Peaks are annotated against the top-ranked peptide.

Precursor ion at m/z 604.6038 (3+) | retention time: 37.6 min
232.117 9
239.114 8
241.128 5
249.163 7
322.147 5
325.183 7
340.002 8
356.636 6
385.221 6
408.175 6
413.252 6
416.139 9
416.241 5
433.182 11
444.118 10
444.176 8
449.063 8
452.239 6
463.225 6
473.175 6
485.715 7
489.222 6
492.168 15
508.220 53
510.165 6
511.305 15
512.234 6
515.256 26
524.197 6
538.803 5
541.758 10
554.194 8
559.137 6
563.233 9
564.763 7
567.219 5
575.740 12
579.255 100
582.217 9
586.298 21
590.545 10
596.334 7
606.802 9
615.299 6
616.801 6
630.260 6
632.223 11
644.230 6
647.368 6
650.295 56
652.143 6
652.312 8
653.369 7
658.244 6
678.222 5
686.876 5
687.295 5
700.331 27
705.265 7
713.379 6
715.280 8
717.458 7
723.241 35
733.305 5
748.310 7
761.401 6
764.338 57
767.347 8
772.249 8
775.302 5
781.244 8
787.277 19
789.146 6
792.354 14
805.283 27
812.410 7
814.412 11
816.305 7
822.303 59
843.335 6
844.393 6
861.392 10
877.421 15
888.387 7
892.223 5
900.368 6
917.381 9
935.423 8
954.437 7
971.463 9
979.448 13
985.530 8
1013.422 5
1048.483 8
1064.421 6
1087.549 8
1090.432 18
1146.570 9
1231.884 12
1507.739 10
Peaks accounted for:
416.139 → DDNA internal
433.182 → y3-H2O
492.168 → b4
508.220 → y4
515.256 → y5-CH4SO
579.255 → y5
586.298 → y6-CH4SO
616.801 → y11-NH3^2+
650.295 → y6
652.312 → y12-NH3^2+
723.241 → b6
764.338 → y7
805.283 → b7-NH3
822.303 → b7
877.421 → y8
917.381 → b8-H2O
1048.483 → b9
Best hit: FDDNAC(+57.02)VLLNAAGEM(+15.99)R, 99%
Chemical formula: C74H118N22O27S2; Calculated mass: 1810.7978 Da; Matched intensity: 44%; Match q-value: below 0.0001; Source protein: Large ribosomal subunit protein uL14 (rplN, A5FMZ0); Location: 79-94; Stretches of unproven order: F1-N4, A5-C6, G13-R16

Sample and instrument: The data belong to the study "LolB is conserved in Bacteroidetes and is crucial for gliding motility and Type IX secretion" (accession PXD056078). Source species: Flavobacterium johnsoniae. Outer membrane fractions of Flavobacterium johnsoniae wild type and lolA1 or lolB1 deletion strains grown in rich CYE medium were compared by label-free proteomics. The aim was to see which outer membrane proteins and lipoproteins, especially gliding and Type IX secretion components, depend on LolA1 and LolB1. The digestion used trypsin. Spectrometer: timsTOF Pro.